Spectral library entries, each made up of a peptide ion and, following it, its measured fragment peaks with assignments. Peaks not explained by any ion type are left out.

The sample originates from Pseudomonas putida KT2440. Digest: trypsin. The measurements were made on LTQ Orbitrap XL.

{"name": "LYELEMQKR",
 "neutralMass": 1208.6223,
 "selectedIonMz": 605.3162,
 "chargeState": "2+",
 "msms": {"84.081": [10, "imm(K-NH3)"],"86.097": [45, "imm(L/I)"],"136.075": [93, "imm(Y)"],"175.119": [48, "y1"],"249.159": [100, "a2"],"277.155": [43, "b2"],"406.198": [17, "b3"],"548.776": [24, "y8²⁺"],"562.308": [18, "y4"],"691.355": [34, "y5"],"804.436": [43, "y6"],"933.478": [79, "y7"]}}
How sure: 0.99